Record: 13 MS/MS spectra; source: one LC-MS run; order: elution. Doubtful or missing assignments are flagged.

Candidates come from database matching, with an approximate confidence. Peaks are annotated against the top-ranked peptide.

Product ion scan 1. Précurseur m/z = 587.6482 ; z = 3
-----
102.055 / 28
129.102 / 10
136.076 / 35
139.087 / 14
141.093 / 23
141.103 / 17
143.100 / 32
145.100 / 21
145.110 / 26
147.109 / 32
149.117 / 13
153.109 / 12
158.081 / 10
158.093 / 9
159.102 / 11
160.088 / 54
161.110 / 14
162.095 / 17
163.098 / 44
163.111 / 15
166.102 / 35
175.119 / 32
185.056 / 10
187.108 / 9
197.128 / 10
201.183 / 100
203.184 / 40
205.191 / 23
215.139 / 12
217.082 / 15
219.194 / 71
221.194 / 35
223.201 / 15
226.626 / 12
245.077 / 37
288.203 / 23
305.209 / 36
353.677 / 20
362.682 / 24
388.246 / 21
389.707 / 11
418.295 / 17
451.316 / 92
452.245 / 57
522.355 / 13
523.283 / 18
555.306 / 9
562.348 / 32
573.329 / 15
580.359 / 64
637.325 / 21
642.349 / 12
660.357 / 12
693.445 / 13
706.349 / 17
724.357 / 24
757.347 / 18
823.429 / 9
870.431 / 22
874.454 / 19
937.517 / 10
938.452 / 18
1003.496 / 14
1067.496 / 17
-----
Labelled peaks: 451.316: y1, 580.359: y2, 693.445: y3, 937.517: y5, 452.245: b1, 523.283: b2, 637.325: b3, 724.357: b4, 823.429: b5, 938.452: b6, 1067.496: b7, 562.348: y2-H2O, 573.329: b3-CH4SO, 660.357: b4-CH4SO, 706.349: b4-H2O, 874.454: b6-CH4SO, 1003.496: b7-CH4SO, 102.055: Imm-E, 305.209: whole tag
Potential peptides:
1. (itraq8)-M(ox)ANSVDEIEK(itraq8) as its M+1 isotope (secure, 99%)
Chemical formula: C60[13C]14H126N18[15N]2O26S
Matched intensity: 33%
Neutral mass: 1759.923 Da (M+1 peak)

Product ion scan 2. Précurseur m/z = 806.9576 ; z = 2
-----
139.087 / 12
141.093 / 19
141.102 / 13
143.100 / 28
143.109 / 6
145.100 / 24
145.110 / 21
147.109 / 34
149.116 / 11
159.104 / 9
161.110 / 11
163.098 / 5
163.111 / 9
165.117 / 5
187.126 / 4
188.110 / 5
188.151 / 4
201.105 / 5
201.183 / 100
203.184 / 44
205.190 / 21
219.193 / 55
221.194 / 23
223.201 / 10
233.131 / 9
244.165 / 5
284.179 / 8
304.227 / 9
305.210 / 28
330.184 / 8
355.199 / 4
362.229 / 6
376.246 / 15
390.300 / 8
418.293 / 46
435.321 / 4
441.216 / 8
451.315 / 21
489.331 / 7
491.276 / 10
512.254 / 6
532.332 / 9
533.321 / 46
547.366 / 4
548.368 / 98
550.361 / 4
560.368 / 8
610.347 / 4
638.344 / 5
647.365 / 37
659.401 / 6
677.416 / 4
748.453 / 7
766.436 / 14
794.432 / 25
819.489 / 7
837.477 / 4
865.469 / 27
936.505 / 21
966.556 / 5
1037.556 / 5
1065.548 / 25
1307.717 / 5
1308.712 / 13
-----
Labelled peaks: 451.315: y1, 548.368: y2, 677.416: y3, 748.453: y4, 819.489: y5, 966.556: y6, 418.293: b1, 533.321: b2, 647.365: b3, 794.432: b4, 865.469: b5, 936.505: b6, 1065.548: b7, 659.401: y3-H2O, 390.300: a1, 766.436: a4, 837.477: a5, 1037.556: a7, 305.210: whole tag
Potential peptides:
1. (itraq8)-LN(deam)NFAAEPK(itraq8) (probable, 85%)
2. (itraq8)-LNN(deam)FAAEPK(itraq8) (outside chance, 15%)
Too few site-determining ions to place the modification firmly.
Chemical formula: C59[13C]14H117N17[15N]2O21
Matched intensity: 41%
Neutral mass: 1611.901 Da

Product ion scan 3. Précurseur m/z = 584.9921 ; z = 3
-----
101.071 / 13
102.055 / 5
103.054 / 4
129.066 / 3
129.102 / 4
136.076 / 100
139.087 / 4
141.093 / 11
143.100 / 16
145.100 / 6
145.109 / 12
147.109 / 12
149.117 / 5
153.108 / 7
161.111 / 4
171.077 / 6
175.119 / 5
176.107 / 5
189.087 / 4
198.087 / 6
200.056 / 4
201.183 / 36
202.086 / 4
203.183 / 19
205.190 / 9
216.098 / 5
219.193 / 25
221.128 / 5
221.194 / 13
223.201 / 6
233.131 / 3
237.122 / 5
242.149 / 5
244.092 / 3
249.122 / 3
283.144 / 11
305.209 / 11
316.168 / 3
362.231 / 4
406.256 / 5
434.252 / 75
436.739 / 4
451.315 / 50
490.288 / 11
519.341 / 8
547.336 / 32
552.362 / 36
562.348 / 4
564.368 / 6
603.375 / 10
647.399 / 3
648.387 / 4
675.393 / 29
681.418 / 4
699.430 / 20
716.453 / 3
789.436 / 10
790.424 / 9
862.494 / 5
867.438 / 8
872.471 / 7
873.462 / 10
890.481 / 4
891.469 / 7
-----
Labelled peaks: 451.315: y1, 552.362: y2, 699.430: y3, 862.494: y4, 434.252: b1, 547.336: b2, 675.393: b3, 789.436: b4, 890.481: b5, 681.418: y3-H2O, 872.471: b5-H2O, 873.462: b5-NH3, 406.256: a1, 519.341: a2, 647.399: a3, 198.087: NT-H2O internal, 216.098: NT internal, 221.128: FT-CO internal, 242.149: LQ internal, 249.122: FT internal, 101.071: Imm-Q, 102.055: Imm-E, 136.076: Imm-Y, 305.209: whole tag
Potential peptides:
1. (itraq8)-ELQNTYFTK(itraq8) as its M+1 isotope (favoured, 70%)
2. (itraq8)-ELQN(deam)TYFTK(itraq8) (outside chance, 15%)
The 1 Da shift has two readings: isotope or deamidation.
Neutral mass: 1751.954 Da (M+1 peak)

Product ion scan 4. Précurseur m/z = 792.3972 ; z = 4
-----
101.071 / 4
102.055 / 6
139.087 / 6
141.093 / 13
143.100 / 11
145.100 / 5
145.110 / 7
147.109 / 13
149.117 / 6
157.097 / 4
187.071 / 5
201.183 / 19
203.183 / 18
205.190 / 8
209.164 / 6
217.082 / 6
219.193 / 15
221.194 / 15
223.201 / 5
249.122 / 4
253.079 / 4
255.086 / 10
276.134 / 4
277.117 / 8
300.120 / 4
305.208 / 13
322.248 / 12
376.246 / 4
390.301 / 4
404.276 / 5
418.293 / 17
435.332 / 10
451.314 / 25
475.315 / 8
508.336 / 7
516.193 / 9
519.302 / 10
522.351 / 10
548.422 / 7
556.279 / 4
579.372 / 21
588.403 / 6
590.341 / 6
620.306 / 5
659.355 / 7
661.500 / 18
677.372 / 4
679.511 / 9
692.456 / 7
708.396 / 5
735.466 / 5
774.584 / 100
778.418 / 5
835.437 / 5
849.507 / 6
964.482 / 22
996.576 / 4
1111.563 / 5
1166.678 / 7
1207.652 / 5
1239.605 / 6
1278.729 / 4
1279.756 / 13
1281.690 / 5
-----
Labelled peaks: 451.314: y1, 522.351: y2, 579.372: y3, 692.456: y4, 404.276: b1, 519.302: b2, 590.341: b3, 677.372: b4, 778.418: b5, 835.437: b6, 964.482: b7, 1239.605: b10, 659.355: b4-H2O, 276.134: FAG internal, 516.193: PSDTD internal, 101.071: Imm-Q, 102.055: Imm-E, 305.208: whole tag
Potential peptides:
1. (itraq8)-VDASTGEFAGVFESEQPSDTDLGAK(itraq8) as its M+1 isotope (secure, 98%)
Chemical formula: C123[13C]14H213N33[15N]2O50
Matched intensity: 27%
Neutral mass: 3165.560 Da (M+1 peak)

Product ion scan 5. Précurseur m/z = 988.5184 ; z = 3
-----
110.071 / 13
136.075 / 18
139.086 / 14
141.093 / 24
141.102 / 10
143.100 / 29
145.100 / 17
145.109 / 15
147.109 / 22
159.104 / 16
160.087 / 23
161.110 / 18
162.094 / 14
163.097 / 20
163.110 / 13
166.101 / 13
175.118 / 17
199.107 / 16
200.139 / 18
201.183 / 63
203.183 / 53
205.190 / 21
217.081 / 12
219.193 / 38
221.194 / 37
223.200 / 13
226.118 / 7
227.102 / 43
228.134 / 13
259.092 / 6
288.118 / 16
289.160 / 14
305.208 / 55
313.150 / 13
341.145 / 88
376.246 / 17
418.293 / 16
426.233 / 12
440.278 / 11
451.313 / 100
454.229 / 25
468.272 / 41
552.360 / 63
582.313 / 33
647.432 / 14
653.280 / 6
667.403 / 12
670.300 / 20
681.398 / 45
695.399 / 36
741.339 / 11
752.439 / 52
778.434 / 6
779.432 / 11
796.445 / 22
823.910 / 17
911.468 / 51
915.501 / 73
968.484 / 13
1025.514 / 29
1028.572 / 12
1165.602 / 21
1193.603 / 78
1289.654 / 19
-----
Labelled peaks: 451.313: y1, 552.360: y2, 681.398: y3, 752.439: y4, 915.501: y5, 1028.572: y6, 468.272: b1, 582.313: b2, 695.399: b3, 796.445: b4, 911.468: b5, 968.484: b6, 1025.514: b7, 1193.603: b9, 778.434: b4-H2O, 440.278: a1, 667.403: a3, 1165.602: a9, 199.107: PE-CO internal, 200.139: NI-CO internal, 217.081: TN(deam) internal, 226.118: GPA internal, 227.102: PE internal, 228.134: NI internal, 288.118: TDA internal, 341.145: PEN internal, 454.229: PENI internal, 670.300: PENITD internal, 136.075: Imm-Y, 305.208: whole tag, 779.432: b4-H2O 13C
Potential peptides:
1. (itraq8)-YNITN(deam)GGPAPENITDAIYAETK(itraq8) as its M+2 isotope (probable, 90%)
Chemical formula: C117[13C]14H205N31[15N]2O44
Matched intensity: 62%
Neutral mass: 2962.533 Da (M+2 peak)

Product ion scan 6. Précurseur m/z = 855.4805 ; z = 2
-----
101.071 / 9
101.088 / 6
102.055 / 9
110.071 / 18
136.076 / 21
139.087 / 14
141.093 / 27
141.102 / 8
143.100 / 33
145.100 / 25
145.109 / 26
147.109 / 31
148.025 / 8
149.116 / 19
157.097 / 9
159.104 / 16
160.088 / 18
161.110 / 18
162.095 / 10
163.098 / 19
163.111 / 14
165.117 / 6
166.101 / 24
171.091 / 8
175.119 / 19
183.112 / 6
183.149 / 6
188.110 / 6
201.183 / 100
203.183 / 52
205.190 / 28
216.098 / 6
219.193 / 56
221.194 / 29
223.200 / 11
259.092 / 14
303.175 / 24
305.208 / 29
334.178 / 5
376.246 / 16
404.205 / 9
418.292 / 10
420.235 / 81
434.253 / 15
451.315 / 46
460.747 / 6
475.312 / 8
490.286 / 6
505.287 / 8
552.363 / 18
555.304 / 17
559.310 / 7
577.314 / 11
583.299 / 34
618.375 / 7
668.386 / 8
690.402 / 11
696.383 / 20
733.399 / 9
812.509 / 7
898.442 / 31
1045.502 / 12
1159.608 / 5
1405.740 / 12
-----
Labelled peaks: 451.315: y1, 552.363: y2, 812.509: y4, 420.235: b1, 583.299: b2, 696.383: b3, 898.442: b5, 1045.502: b6, 555.304: a2, 668.386: a3, 136.076: Imm-Y, 305.208: whole tag
Potential peptides:
1. (itraq8)-DYISDFLTK(itraq8) (secure, 99%)
Chemical formula: C65[13C]14H124N16[15N]2O23
Matched intensity: 27%
Neutral mass: 1708.946 Da
Peptide ends: one end was not made by the enzyme

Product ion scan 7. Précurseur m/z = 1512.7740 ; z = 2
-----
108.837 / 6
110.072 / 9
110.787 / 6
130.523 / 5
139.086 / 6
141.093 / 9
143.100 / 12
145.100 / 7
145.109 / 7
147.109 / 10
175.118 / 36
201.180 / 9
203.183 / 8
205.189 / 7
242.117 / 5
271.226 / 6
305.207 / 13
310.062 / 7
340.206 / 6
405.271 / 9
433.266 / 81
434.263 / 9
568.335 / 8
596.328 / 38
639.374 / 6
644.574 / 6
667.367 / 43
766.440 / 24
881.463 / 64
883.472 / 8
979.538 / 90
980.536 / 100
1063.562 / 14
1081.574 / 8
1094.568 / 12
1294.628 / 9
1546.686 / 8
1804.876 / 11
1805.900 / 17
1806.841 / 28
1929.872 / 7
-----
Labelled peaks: 175.118: y1, 979.538: y9, 1094.568: y10, 1294.628: y12, 1804.876: y17, 433.266: b1, 596.328: b2, 667.367: b3, 766.440: b4, 881.463: b5, 980.536: b6, 1081.574: b7, 1063.562: b7-H2O, 405.271: a1, 568.335: a2, 639.374: a3, 110.072: Imm-H
Potential peptides:
1. (itraq8)-QYAVDVTHPGQVEAEN(deam)TGVMGVFLR as its M+2 isotope (probable, 90%)
Chemical formula: C126[13C]7H208N35[15N]O42S
Matched intensity: 73%
Neutral mass: 3023.533 Da (M+2 peak)

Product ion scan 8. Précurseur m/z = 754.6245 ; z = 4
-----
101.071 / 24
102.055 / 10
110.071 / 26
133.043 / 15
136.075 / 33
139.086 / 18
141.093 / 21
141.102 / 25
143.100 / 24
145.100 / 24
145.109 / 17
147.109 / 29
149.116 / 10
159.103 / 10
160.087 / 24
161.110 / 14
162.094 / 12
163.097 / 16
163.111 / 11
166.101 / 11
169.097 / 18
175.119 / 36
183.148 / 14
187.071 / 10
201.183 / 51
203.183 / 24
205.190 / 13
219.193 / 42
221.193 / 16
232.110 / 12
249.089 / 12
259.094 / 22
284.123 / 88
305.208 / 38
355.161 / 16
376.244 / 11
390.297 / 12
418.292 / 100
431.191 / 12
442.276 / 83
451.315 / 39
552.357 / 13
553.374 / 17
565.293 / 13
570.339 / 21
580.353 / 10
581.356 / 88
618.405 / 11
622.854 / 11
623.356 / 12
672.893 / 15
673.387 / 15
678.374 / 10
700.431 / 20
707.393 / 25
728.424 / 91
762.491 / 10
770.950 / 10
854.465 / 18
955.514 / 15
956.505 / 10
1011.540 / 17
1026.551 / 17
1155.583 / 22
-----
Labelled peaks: 175.119: y1, 442.276: y4, 570.339: y5, 707.393: y6, 854.465: y7, 955.514: y8, 1026.551: y9, 1155.583: y10, 418.292: b1, 581.356: b2, 728.424: b3, 1011.540: b6, 390.297: a1, 553.374: a2, 700.431: a3, 141.102: PA-CO internal, 169.097: PA internal, 187.071: AD internal, 249.089: M(ox)T internal, 284.123: PAD internal, 355.161: PADA internal, 431.191: FPAD internal, 101.071: Imm-Q, 102.055: Imm-E, 110.071: Imm-H, 133.043: Imm-C(cam), 136.075: Imm-Y
Potential peptides:
1. (itraq8)-LYFPADAAQM(ox)TAC(cam)VEATFHQPGLR as its M+1 isotope (secure, 98%)
Chemical formula: C127[13C]7H204N35[15N]O39S2
Matched intensity: 57%
Neutral mass: 3014.469 Da (M+1 peak)

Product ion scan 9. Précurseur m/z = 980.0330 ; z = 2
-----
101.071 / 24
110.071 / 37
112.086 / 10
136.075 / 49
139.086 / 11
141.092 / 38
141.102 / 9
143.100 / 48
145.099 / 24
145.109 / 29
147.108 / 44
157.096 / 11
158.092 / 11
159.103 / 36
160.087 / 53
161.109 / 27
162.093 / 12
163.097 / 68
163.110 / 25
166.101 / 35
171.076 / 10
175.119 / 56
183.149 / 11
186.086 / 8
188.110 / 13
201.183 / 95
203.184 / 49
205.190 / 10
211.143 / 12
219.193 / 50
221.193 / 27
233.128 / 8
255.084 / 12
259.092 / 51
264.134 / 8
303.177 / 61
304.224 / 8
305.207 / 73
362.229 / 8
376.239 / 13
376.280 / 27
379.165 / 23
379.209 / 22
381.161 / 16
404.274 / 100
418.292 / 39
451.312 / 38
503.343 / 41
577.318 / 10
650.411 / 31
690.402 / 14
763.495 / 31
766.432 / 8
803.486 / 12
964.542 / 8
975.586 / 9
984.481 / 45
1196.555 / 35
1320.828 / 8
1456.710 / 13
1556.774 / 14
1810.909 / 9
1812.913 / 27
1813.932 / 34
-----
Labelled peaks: 175.119: y1, 303.177: y2, 984.481: y8, 1196.555: y10, 1456.710: y12, 404.274: b1, 503.343: b2, 650.411: b3, 763.495: b4, 975.586: b6, 158.092: y1-NH3, 376.280: a1, 101.071: Imm-Q, 112.086: Imm-R-NH3, 136.075: Imm-Y, 305.207: whole tag
Potential peptides:
1. (itraq8)-VVFLPDYNVTFGQR (secure, 99%)
Chemical formula: C85[13C]7H139N22[15N]O24
Matched intensity: 34%
Neutral mass: 1958.051 Da

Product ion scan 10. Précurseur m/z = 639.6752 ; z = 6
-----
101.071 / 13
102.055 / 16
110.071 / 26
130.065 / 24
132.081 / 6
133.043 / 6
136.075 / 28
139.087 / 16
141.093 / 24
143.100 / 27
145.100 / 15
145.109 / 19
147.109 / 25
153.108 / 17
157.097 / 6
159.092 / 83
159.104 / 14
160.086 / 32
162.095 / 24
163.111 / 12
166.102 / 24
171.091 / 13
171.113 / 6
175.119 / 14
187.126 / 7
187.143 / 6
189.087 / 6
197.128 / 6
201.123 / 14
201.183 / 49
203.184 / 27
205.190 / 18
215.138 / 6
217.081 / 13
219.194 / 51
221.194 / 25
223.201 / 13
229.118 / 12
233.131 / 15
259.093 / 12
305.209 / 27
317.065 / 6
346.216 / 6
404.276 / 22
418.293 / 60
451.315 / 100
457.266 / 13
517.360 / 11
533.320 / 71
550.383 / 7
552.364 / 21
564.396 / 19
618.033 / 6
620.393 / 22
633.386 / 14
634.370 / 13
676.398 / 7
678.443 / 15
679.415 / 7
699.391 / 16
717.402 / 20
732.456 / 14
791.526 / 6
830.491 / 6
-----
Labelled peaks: 451.315: y1, 564.396: y2, 678.443: y3, 791.526: y4, 620.393: y8++, 418.293: b1, 533.320: b2, 717.402: b4, 830.491: b5, 676.398: y9-NH3++, 699.391: b4-H2O, 102.055: Imm-E, 110.071: Imm-H, 133.043: Imm-C(cam), 159.092: Imm-W, 305.209: whole tag
Potential peptides:
1. (itraq8)-LDPSLTLGC(cam)GTWGGNSISENVEPTHLLNIK(itraq8) as its M+2 isotope (favoured, 75%)
2. (itraq8)-LDPSLTLGC(cam)GTWGGN(deam)SISENVEPTHLLNIK(itraq8) as its M+1 isotope (outside chance, 10%)
3. (itraq8)-LDPSLTLGC(cam)GTWGGNSISEN(deam)VEPTHLLNIK(itraq8) as its M+1 isotope (outside chance, 5%)
The 1 Da shift has two readings: isotope or deamidation.
Neutral mass: 3832.008 Da (M+2 peak)

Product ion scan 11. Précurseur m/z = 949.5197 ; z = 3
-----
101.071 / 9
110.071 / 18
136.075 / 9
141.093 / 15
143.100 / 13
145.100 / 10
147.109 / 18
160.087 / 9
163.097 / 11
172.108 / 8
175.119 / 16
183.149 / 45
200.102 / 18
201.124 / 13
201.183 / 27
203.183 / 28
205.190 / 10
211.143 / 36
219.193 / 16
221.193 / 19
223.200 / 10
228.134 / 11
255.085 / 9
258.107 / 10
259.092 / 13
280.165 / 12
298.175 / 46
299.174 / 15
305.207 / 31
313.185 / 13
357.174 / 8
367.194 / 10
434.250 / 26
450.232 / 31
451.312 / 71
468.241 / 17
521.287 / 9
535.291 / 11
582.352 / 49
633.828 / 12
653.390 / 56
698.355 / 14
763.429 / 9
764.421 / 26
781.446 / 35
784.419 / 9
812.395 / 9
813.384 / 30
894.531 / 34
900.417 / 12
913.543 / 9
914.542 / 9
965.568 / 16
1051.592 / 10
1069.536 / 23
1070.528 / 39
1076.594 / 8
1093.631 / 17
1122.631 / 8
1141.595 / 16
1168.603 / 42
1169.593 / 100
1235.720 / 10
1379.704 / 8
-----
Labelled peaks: 451.312: y1, 582.352: y2, 653.390: y3, 781.446: y4, 894.531: y5, 965.568: y6, 1093.631: y7, 434.250: b1, 535.291: b2, 698.355: b3, 813.384: b4, 900.417: b5, 1070.528: b7, 1169.593: b8, 764.421: y4-NH3, 1076.594: y7-NH3, 1141.595: a8, 172.108: QA-CO internal, 183.149: PI-CO internal, 200.102: QA internal, 211.143: PI internal, 228.134: VQ internal, 280.165: PIS-H2O internal, 298.175: PIS internal, 313.185: QAI internal, 101.071: Imm-Q, 136.075: Imm-Y
Potential peptides:
1. (itraq8)-ETYN(deam)SLGVPISSTVQAIQAMK(itraq8) (secure, 98%)
Chemical formula: C111[13C]14H208N30[15N]2O40S
Matched intensity: 59%
Neutral mass: 2845.537 Da

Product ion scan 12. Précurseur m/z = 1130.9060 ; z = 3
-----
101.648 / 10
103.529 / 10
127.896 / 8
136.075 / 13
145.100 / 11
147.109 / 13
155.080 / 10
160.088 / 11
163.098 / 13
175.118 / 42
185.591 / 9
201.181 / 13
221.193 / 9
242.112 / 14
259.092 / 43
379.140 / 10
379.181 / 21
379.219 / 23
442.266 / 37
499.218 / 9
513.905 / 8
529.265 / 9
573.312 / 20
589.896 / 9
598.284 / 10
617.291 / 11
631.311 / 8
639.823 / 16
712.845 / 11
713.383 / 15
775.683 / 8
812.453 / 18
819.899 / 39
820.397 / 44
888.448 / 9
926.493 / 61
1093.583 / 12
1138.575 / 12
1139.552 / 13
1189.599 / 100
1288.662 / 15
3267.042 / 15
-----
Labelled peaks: 175.118: y1, 573.312: y5, 1189.599: y11, 1288.662: y12, 442.266: b1, 713.383: b4, 812.453: b5, 926.493: b6, 1138.575: b8, 712.845: b11++, 819.899: b13++, 639.823: b10-H2O++, 155.080: PG internal, 242.112: PGS internal, 617.291: PGSFEV internal, 136.075: Imm-Y, 820.397: b13++ 13C
Potential peptides:
1. (itraq8)-HGVDVNPDGTQVDYIWVPGSFEVPMVAR as its M+2 isotope (probable, 90%)
Chemical formula: C146[13C]7H230N39[15N]O45S
Matched intensity: 60%
Neutral mass: 3389.696 Da (M+2 peak)

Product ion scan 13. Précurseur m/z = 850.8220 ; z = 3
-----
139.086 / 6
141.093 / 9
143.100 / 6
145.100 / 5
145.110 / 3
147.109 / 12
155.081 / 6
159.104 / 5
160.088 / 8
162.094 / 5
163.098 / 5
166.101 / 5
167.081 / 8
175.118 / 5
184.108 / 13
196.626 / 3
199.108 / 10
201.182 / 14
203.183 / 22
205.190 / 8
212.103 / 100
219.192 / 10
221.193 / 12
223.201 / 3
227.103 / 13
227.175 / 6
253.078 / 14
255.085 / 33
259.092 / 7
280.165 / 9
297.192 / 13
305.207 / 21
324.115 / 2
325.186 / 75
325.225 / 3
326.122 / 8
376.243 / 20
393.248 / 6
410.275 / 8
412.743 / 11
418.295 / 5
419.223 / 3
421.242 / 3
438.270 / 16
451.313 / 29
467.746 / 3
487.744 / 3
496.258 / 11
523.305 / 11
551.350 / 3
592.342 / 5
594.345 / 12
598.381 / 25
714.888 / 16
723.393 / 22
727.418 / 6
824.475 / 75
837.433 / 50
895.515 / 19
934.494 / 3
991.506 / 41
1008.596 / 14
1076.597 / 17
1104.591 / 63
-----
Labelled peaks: 451.313: y1, 598.381: y2, 727.418: y3, 824.475: y4, 412.743: y4++, 895.515: y5, 1008.596: y6, 376.243: b1, 594.345: b3, 723.393: b4, 837.433: b5, 934.494: b6, 991.506: b7, 1104.591: b8, 1076.597: a8, 325.186: LPN internal, 438.270: LPNL internal, 551.350: PNLLL internal, 592.342: PGLPNL internal, 305.207: whole tag
Potential peptides:
1. (itraq8)-AFAENPGLPNLLLAPEFK(itraq8) as its M+1 isotope (secure, 99%)
Chemical formula: C106[13C]14H189N27[15N]2O31
Matched intensity: 54%
Neutral mass: 2549.444 Da (M+1 peak)

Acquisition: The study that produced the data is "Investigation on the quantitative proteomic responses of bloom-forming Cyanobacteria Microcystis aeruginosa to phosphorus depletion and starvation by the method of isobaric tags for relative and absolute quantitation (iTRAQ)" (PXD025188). organism=Microcystis aeruginosa. The sample: strain: FACHB-905; material: cells; medium: BG-11 with varied phosphorus; time: 7 days; mixed conditions: phosphorus 5.4 mg/L (2 replicates), 0.054 mg/L (3 replicates), 0 mg/L (3 replicates); fraction: SCX fraction 7. Proteins were cut into peptides with trypsin. Instrument and fragmentation method: Q Exactive HF, HCD.